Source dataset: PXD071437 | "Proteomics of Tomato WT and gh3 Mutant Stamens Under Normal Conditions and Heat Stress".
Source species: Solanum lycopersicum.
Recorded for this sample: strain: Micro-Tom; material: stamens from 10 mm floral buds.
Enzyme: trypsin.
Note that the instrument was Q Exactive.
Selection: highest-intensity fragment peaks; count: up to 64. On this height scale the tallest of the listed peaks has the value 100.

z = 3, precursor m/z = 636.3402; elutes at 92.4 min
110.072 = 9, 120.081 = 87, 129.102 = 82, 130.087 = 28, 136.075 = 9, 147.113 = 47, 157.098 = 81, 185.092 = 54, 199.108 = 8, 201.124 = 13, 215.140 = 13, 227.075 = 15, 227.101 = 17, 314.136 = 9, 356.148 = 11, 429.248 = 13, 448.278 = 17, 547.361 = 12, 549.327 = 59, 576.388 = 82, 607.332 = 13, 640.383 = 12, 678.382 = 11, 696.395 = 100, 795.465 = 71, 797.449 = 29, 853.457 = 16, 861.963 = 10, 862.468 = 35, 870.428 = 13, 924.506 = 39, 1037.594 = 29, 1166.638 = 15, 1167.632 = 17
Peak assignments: 147.113: y1, 448.278: y4, 549.327: y5, 696.395: y6, 795.465: y7, 924.506: y8, 1037.594: y9, 1166.638: y10, 797.449: y14++, 861.963: y15++, 607.332: y16+++, 185.092: b2, 314.136: b3, 870.428: b8, 129.102: y1-H2O, 130.087: y1-NH3, 678.382: y6-H2O, 853.457: y15-NH3++, 157.098: a2, 201.124: int(SL), 356.148: int(PEE), 120.081: imm F, 1167.632: y10 M+1
Putative peptide: SPEEGLKELEVFTTSLK
Match probability: 0.99
Competing matches: none found
Molecular formula: C85H139N19O30; Monoisotopic mass: 1905.9935 Da; Share of listed intensity explained: 79%; Bonds covered: 11 of 16; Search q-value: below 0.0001; From protein: Uncharacterized protein (LOC101255433, A0A3Q7EP38); Position in protein: 327-343; Taxon: Solanum lycopersicum; Observed mass: 1905.999 Da; Order not fixed by the main ion series: E4-K7, T14-L16